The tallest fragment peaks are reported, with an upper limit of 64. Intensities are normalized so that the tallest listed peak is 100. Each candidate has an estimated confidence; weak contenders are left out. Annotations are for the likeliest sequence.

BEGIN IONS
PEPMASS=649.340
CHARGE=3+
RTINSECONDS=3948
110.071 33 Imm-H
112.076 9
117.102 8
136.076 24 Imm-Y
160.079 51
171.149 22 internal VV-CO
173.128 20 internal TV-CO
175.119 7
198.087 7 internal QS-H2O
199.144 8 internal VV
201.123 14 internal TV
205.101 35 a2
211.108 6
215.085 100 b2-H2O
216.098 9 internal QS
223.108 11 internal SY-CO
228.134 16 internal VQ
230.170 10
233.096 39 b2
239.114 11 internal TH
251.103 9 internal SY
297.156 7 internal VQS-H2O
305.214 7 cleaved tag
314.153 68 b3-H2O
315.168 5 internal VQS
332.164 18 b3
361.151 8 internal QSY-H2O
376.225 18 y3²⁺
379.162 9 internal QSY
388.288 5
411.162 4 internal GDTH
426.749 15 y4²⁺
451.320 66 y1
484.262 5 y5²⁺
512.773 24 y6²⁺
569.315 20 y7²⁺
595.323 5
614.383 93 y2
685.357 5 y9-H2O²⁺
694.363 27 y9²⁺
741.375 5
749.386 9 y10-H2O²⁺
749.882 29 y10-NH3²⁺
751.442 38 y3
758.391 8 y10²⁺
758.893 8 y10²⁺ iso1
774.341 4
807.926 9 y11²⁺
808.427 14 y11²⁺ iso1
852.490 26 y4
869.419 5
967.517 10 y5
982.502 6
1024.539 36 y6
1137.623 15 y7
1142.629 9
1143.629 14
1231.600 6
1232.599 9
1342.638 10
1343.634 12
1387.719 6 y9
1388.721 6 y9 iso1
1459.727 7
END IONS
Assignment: MTVVQSYLGDTHYK(tmtpro) - 0.99
Elemental formula: C81[13C]7H137N19[15N]2O26S; Share of listed intensity explained: 84%; Backbone bonds with an ion: 11 of 13; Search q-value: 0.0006; Order not fixed by the main ion series: M1-T2, S6-Y7

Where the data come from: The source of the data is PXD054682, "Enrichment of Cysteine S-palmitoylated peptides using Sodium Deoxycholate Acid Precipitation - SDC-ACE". The study's record names Acyrthosiphon pisum and Mus musculus. Conditions of this sample: material: tissue membrane protein fraction (pooled TMT mix of six tissues); tmt channels: kidney, heart, brain, liver, brown adipose tissue, white adipose tissue (2 replicates each), tissue mixture; extract: SDC-ACE enriched de-palmitoylated peptides; method: TMTpro labelling, high pH RP fractionation, Orbitrap Exploris 480, HCD; fraction: high pH fraction 04. The proteins were cleaved with trypsin. Dissociation method: HCD.